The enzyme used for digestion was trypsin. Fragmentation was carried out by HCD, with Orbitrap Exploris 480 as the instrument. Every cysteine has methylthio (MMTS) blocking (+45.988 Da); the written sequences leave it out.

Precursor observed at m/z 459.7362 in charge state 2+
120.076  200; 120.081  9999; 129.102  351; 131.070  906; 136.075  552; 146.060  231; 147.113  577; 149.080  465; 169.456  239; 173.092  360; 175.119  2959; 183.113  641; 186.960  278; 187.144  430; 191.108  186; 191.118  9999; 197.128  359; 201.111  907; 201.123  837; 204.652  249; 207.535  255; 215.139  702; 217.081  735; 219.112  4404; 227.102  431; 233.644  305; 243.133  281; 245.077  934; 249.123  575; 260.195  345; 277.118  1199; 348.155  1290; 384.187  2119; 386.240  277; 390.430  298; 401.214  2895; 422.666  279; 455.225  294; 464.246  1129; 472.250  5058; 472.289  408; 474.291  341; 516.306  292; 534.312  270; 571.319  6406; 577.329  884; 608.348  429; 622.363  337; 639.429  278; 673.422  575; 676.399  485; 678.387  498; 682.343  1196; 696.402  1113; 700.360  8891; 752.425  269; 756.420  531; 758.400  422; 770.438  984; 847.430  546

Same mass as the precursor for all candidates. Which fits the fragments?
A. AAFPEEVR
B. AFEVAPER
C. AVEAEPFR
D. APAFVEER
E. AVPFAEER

Which one? B, AFEVAPER.

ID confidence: high, 99%
Identified fragments: 120.08 (immonium F) | 175.12 (y(1)) | 191.12 (a(2)) | 219.11 (b(2)) | 227.10 (int. PE) | 249.12 (int. FE-CO) | 277.12 (int. FE) | 348.16 (b(3)) | 384.19 (y(3)-NH3) | 401.21 (y(3)) | 455.23 (y(4)-NH3) | 472.25 (y(4)) | 571.32 (y(5)) | 700.36 (y(6)) | 847.43 (y(7))